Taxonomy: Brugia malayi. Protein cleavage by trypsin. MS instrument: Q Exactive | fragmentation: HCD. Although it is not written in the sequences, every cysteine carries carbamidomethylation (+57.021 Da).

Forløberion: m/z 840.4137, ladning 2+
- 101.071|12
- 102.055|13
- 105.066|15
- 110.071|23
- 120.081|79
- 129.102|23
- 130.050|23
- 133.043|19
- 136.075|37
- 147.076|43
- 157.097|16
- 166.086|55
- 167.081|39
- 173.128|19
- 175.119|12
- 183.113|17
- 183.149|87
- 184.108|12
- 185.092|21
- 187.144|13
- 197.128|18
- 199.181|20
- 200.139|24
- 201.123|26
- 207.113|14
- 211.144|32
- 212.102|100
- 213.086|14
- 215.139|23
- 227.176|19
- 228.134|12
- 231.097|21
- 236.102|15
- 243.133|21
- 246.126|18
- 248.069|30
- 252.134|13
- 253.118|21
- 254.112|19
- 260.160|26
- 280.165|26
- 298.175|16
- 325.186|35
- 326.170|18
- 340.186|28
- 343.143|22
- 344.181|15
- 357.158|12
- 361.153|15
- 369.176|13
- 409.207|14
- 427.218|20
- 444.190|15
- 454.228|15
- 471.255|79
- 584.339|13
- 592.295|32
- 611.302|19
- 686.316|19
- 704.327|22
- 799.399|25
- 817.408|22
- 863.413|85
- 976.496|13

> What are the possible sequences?
ISCLTELPSSPIESF
P(correct): 99%
Other contenders: n/a

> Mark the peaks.
y1 +F	166.086
y2 +S	253.118
y5 +PIE	592.295
y8 +PSS	863.413
y9 +L	976.496
b2 +IS	201.123
b3 +C	361.153
b6 +LTE	704.327
b7 +L	817.408
b2-H2O	183.113
b3-H2O	343.143
b6-H2O	686.316
b7-H2O	799.399
a2	173.128
int. LPS-H2O	280.165
int. LPS	298.175
int. LTE-H2O	326.170
int. ELP	340.186
int. LTE	344.181
int. PSSP	369.176
int. ELPS	427.218
int. PSSPIE	611.302
imm. E	102.055
imm. F	120.081
imm. C(cam)	133.043

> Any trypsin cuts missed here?
Missed cleavages: none.